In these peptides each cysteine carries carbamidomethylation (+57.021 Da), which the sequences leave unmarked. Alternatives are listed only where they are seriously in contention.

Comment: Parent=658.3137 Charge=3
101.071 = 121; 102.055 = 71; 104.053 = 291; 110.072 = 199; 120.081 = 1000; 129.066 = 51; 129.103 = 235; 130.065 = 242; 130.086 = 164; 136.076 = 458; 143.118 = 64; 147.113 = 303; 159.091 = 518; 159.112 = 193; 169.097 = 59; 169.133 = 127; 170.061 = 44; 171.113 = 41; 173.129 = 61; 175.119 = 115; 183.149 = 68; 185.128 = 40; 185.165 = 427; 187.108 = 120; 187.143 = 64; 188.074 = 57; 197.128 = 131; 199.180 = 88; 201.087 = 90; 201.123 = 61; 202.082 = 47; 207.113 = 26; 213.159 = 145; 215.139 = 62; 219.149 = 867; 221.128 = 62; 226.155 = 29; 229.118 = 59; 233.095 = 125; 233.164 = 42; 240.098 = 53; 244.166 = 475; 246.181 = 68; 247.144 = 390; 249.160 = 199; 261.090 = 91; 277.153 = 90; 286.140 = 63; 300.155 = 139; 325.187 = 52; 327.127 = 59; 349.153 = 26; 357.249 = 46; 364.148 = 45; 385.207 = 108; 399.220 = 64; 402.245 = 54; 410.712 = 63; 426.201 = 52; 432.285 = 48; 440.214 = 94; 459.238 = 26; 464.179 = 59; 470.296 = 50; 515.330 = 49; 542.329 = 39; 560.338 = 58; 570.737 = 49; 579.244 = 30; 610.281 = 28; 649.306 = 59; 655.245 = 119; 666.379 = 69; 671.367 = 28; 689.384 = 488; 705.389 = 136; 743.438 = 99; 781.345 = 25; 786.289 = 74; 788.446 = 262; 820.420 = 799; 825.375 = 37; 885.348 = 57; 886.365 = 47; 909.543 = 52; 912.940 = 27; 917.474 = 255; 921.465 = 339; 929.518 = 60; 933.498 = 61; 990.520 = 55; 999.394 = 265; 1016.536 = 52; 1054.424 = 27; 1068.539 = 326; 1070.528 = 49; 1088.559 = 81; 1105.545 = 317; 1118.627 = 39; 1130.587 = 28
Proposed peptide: MEQEHMVNWVEQSVVK (99%)
Error: +0.5 ppm | Bond coverage: 12 of 15 | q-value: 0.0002 | From protein: ATP synthase subunit b (atp5pb, Q5XJJ3) | Species: Danio rerio
Peak identities:
  147.11 y1
  246.18 y2
  173.13 y3++
  432.29 y4
  560.34 y5
  689.38 y6
  788.45 y7
  1088.56 y9
  261.09 b2
  655.25 b5
  786.29 b6
  885.35 b7
  999.39 b8
  129.10 y1-H2O
  130.09 y1-NH3
  542.33 y5-H2O
  671.37 y6-H2O
  912.94 y15-NH3++
  233.10 a2
  101.07 imm Q
  102.06 imm E
  104.05 imm M
  110.07 imm H
  159.09 imm W

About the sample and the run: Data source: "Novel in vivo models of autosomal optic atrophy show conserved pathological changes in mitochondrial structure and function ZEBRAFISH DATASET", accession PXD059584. In terms of species, the sample is from Danio rerio. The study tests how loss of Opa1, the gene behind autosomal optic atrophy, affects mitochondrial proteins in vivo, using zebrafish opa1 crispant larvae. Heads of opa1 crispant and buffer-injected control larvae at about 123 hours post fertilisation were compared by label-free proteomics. Sample details: material: larval heads. Peptides were produced with trypsin as the protease. Instrument for these spectra: Q Exactive. These are deconvoluted peaks, so an ion of higher charge, the precursor included, can appear at its 1+ m/z.